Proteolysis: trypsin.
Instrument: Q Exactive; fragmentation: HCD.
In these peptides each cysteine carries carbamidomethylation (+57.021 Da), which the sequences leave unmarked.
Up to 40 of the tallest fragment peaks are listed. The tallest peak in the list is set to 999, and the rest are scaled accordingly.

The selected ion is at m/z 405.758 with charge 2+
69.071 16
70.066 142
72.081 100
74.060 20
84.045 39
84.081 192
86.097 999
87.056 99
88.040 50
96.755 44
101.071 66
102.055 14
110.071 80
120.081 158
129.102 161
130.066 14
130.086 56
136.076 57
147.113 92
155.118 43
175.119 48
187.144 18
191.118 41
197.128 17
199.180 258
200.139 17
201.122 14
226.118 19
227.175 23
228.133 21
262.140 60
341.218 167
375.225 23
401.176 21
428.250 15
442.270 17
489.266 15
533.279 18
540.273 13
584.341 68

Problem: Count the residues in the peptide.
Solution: Its length is 8 residues.

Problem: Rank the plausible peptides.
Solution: IIAATPPK, 0.90

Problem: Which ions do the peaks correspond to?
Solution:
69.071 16 none
70.066 142 imm. P
72.081 100 none
74.060 20 imm. T
84.045 39 none
84.081 192 imm. K-NH3
86.097 999 imm. L/I
87.056 99 none
88.040 50 none
96.755 44 none
101.071 66 none
102.055 14 none
110.071 80 none
120.081 158 none
129.102 161 y1-H2O
130.066 14 none
130.086 56 y1-NH3
136.076 57 none
147.113 92 y1
155.118 43 none
175.119 48 none
187.144 18 none
191.118 41 none
197.128 17 none
199.180 258 a2
200.139 17 none
201.122 14 none
226.118 19 none
227.175 23 b2
228.133 21 none
262.140 60 none
341.218 167 y3
375.225 23 none
401.176 21 none
428.250 15 none
442.270 17 y4
489.266 15 none
533.279 18 none
540.273 13 none
584.341 68 y6

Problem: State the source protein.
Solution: PID domain-containing protein (TRIADDRAFT_57901, B3S225, Trichoplax adhaerens), residues 221 to 228.

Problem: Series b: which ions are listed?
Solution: b2.

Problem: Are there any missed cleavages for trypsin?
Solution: No missed sites.